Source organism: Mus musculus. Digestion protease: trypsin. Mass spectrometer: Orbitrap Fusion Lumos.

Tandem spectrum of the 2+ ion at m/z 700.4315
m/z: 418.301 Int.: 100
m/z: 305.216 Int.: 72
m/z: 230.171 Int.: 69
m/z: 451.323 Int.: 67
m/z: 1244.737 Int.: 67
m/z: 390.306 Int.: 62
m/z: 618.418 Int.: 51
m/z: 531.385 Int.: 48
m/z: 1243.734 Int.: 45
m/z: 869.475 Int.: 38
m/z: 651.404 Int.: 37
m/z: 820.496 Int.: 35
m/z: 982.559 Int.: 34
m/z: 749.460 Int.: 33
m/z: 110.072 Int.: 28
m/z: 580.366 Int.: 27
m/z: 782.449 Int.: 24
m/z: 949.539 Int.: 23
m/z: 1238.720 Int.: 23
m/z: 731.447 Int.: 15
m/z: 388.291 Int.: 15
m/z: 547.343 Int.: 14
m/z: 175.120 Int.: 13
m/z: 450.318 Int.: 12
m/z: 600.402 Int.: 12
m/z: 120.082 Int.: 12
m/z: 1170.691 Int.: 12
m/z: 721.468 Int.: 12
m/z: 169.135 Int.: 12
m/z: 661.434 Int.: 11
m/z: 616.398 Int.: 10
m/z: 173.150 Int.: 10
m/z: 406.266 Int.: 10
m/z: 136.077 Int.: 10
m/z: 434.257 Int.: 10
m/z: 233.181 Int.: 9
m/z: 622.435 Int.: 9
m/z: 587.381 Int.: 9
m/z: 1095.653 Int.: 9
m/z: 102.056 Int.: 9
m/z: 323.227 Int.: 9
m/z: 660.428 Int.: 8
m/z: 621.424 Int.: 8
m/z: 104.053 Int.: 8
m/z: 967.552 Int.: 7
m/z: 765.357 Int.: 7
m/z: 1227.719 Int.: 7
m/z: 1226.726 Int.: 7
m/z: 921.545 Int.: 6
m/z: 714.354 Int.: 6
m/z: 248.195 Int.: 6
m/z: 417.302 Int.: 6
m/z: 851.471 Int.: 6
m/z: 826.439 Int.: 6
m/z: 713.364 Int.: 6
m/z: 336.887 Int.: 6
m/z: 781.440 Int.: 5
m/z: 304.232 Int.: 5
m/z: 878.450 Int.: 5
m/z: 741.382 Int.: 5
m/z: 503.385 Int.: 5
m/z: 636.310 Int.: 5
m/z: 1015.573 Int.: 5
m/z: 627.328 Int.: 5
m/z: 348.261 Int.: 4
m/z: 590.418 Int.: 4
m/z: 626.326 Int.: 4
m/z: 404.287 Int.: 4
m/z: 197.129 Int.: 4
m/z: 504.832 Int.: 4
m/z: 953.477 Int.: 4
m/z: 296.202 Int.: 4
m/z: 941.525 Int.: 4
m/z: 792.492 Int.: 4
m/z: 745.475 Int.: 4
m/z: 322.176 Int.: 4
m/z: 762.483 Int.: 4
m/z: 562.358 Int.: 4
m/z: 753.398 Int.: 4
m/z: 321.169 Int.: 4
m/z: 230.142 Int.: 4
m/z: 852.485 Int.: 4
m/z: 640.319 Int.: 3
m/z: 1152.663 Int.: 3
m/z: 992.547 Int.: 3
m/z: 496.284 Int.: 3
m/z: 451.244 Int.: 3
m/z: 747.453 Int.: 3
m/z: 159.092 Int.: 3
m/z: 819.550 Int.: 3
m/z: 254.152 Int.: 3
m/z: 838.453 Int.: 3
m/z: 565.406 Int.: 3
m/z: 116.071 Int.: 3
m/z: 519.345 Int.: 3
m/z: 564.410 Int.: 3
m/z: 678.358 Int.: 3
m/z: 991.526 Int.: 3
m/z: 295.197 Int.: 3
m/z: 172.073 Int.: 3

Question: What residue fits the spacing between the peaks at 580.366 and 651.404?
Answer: The gap comes to 71.038. The residue that fits is alanine (A), residue mass 71.037.

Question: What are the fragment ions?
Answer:
- 102.056: imm. E
- 104.053: imm. M
- 305.216: intact tag
- 390.306: a1+
- 418.301: b1+
- 451.323: y1+
- 531.385: b2+
- 562.358: y2-H2O+
- 580.366: y2+
- 590.418: a3+
- 600.402: b3-H2O+
- 618.418: b3+
- 651.404: y3+
- 721.468: a4+
- 731.447: b4-H2O+
- 749.460: b4+
- 782.449: y4+
- 820.496: b5+
- 851.471: y5-H2O+
- 869.475: y5+
- 921.545: a6+
- 949.539: b6+
- 982.559: y6+

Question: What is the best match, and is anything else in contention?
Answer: [TMTpro]-ILSMAEK[TMTpro] - near certain, 99%

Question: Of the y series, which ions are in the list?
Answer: y1, y2, y3, y4, y5 and y6.

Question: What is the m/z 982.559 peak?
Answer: For m/z 982.559, the assignment is y6+: the last 6 residues (LSMAEK), charge 1+.